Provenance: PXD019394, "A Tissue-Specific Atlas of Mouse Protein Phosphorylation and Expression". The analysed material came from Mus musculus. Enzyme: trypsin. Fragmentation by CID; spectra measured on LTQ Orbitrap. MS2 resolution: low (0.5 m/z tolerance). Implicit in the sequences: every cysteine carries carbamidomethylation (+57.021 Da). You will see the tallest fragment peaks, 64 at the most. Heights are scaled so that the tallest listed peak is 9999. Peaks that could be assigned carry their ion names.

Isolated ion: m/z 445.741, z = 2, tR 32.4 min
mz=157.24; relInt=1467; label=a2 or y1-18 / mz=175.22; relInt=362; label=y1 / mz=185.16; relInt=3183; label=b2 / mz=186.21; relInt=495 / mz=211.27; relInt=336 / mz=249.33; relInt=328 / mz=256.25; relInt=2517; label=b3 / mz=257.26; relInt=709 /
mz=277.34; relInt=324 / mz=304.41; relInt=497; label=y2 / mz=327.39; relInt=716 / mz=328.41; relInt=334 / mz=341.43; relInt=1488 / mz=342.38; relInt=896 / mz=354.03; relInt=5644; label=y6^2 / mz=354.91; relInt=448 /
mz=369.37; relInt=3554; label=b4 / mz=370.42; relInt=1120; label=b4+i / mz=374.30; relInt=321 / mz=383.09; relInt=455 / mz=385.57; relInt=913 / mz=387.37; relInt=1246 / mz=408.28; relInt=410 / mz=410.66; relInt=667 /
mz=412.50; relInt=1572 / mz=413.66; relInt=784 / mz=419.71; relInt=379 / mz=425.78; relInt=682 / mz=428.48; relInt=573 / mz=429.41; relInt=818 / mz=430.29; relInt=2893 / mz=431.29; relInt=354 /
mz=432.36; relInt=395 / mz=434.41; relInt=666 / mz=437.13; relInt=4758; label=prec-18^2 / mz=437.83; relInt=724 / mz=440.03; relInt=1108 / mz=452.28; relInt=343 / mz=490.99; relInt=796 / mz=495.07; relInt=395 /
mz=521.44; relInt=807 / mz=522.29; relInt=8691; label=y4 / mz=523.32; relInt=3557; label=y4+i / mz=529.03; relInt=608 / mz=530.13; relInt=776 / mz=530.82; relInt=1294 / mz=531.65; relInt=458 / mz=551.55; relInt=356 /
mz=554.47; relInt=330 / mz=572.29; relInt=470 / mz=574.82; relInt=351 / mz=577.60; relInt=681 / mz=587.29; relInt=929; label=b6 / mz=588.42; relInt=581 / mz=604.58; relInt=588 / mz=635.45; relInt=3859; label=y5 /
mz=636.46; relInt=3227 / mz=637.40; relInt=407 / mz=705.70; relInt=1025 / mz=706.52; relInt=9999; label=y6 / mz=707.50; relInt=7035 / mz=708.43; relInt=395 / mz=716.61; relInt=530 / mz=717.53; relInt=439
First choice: ALALAM[Oxidation]ER
Confidence: almost certain
Modified residues: oxidation on M6
Chemical formula: C37H67N11O12S
Calculated mass: 889.4691 Da
Explained intensity: 54%
Cleavages seen: 5 of 7
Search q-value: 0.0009
From protein: Proteasome subunit beta type-6 (Psmb6, Q60692)
Residues: 192-199
Protein's organism: Mus musculus
Peptide ends: one end was not made by the enzyme
Residues the ladder does not order: A1-L2, A5-M6